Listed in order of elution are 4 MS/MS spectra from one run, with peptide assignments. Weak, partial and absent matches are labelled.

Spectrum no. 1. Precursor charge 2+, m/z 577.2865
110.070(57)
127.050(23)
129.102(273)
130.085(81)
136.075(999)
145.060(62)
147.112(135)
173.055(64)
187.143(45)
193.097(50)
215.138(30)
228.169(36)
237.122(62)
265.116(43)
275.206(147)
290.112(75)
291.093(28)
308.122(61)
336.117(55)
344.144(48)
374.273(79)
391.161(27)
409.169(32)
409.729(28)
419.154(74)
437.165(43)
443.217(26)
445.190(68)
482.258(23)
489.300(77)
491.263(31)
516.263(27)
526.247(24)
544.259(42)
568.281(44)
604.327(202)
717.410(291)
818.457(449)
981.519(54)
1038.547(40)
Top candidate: N[+0.9840]GYTLDDVKK
Match confidence: 99%
Elemental formula: C50H80N12O19
Share of listed intensity explained: 91%
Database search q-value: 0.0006
Explained peaks: {"147.112": "y(1) +K", "275.206": "y(2) +K", "374.273": "y(3) +V", "489.300": "y(4) +D", "604.327": "y(5) +D", "717.410": "y(6) +L", "818.457": "y(7) +T", "409.729": "y(7) 2+", "981.519": "y(8) +Y", "491.263": "y(8) 2+", "1038.547": "y(9) +G", "173.055": "b(2) +N[+0.9840]G", "336.117": "b(3) +Y", "437.165": "b(4) +T", "129.102": "y(1)-H2O", "130.085": "y(1)-NH3", "482.258": "y(8)-H2O 2+", "419.154": "b(4)-H2O", "145.060": "a(2)", "308.122": "a(3)", "409.169": "a(4)", "568.281": "precursor-H2O 2+", "187.143": "TL-CO internal", "215.138": "TL internal", "228.169": "VK internal", "237.122": "YT-CO internal", "265.116": "YT internal", "344.144": "LDD internal", "445.190": "TLDD internal", "136.075": "imm. Y"}

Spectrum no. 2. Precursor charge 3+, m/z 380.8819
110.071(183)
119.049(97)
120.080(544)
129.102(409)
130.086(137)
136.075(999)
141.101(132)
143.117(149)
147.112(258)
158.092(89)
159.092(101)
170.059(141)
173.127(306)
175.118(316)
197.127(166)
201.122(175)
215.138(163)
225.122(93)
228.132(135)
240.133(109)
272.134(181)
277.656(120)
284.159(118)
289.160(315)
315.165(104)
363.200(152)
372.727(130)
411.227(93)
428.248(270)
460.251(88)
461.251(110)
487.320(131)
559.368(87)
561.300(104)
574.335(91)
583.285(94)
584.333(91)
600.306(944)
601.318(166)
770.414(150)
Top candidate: KELGIDT[-18.0106]LNR
Match confidence: 50%
Also possible: KELGID[-18.0106]TLNR - 40%
Explained peaks under the best match: {"175.118": "y(1) +R", "289.160": "y(2) +N", "600.306": "y(5) +DT[-18.0106]L", "770.414": "y(7) +GI", "428.248": "b(4)", "158.092": "y(1)-NH3", "272.134": "y(2)-NH3", "583.285": "y(5)-NH3", "240.133": "b(2)-H2O"}

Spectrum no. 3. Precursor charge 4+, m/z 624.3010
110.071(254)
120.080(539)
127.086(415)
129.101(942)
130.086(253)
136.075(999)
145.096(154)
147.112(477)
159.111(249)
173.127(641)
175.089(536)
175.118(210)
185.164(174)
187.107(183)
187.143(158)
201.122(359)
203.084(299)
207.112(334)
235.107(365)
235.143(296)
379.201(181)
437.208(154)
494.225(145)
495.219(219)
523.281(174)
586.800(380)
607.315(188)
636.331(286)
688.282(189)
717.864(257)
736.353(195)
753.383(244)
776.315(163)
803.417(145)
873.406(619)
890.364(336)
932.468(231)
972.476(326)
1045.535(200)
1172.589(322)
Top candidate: AMKN[+0.9840]SQDNVAYVSLVHEIDMTK
Match confidence: 80%
Also possible: AMKNSQDN[+0.9840]VAYVSLVHEIDMTK - 10%
Explained peaks under the best match: {"147.112": "y(1) +K", "379.201": "y(3) +MT", "494.225": "y(4) +D", "607.315": "y(5) +I", "736.353": "y(6) +E", "873.406": "y(7) +H", "437.208": "y(7) 2+", "972.476": "y(8) +V", "1172.589": "y(10) +SL", "586.800": "y(10) 2+", "636.331": "y(11) 2+ +V", "717.864": "y(12) 2+ +Y", "753.383": "y(13) 2+ +A", "203.084": "b(2) +AM", "776.315": "b(7)", "890.364": "b(8) +N", "495.219": "b(9) 2+ +V", "129.101": "y(1)-H2O", "130.086": "y(1)-NH3", "175.089": "a(2)", "159.111": "VS-CO internal", "173.127": "SL-CO internal", "187.107": "VS internal", "201.122": "SL internal", "207.112": "AY-CO internal", "235.107": "AY internal", "110.071": "imm. H", "136.075": "imm. Y"}

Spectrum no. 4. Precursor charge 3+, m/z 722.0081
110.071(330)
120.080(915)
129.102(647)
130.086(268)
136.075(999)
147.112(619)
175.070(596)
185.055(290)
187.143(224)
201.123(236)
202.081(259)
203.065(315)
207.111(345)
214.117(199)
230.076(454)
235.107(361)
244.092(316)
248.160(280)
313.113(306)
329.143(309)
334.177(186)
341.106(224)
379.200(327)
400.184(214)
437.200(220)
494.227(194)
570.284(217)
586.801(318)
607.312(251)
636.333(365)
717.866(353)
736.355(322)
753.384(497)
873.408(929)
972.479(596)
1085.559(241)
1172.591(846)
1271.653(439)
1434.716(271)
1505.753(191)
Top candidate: N[+0.9840]SQDNVAYVSLVHEIDMTK
Match confidence: 80%
Also possible: NSQDN[+0.9840]VAYVSLVHEIDMTK - 15%
Explained peaks under the best match: {"147.112": "y(1) +K", "248.160": "y(2) +T", "379.200": "y(3) +M", "494.227": "y(4) +D", "607.312": "y(5) +I", "736.355": "y(6) +E", "873.408": "y(7) +H", "972.479": "y(8) +V", "1085.559": "y(9) +L", "1172.591": "y(10) +S", "586.801": "y(10) 2+", "1271.653": "y(11) +V", "636.333": "y(11) 2+", "1434.716": "y(12) +Y", "717.866": "y(12) 2+", "1505.753": "y(13) +A", "753.384": "y(13) 2+", "203.065": "b(2) +N[+0.9840]S", "129.102": "y(1)-H2O", "130.086": "y(1)-NH3", "185.055": "b(2)-H2O", "313.113": "b(3)-H2O", "175.070": "a(2)", "201.123": "SL internal", "202.081": "DN-CO internal", "207.111": "AY-CO internal", "214.117": "NV internal", "230.076": "DN internal", "235.107": "AY internal", "244.092": "QD internal", "329.143": "DNV internal", "334.177": "VAY internal", "400.184": "DNVA internal", "110.071": "imm. H", "136.075": "imm. Y"}

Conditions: Protease used: trypsin. Acquisition: HCD on Orbitrap Exploris 480.